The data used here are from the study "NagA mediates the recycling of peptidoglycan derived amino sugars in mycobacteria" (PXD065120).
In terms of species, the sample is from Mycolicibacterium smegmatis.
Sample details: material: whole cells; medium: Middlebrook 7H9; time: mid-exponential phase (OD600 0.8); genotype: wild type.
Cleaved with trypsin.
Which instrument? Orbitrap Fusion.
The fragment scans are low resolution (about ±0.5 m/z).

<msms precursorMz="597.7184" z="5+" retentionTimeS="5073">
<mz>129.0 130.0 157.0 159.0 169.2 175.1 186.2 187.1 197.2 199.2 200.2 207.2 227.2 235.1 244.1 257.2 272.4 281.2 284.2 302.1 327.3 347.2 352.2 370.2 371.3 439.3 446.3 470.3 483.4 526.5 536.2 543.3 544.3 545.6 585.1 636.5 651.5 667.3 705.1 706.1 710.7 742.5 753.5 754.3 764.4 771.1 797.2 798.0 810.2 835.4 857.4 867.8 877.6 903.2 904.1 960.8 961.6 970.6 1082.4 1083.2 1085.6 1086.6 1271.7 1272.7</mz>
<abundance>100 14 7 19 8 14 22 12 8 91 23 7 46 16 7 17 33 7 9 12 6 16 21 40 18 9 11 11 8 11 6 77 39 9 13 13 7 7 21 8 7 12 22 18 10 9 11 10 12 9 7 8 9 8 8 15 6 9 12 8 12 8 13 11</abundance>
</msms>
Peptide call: LLAGKLPEGWDADLPHWDLDAKPVATR (confident, 99%)
Modified residues: none
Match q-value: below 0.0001
Species: Mycolicibacterium smegmatis
Neutral mass: 2983.556 Da
Marked peaks: 157.0 = y1-H2O | 159.0 = immonium W | 175.1 = y1 | 199.2 = a2 | 227.2 = b2 | 272.4 = y5^2 | 281.2 = b3-NH3 | 347.2 = y3 | 446.3 = y4 | 483.4 = b5 | 543.3 = y5 | 636.5 = y11^2 | 705.1 = y12^2 | 742.5 = y7 | 753.5 = y13^2 | 797.2 = y21^3 | 810.2 = y14^2 | 867.8 = y15^2 | 877.6 = y23^3 | 903.2 = y16^2 | 904.1 = b25^3 | 960.8 = y17^2 | 970.6 = y9 | 1082.4 = y19^2 | 1085.6 = y10 | 1086.6 = y10 isotope | 1271.7 = y11 | 1272.7 = y11 isotope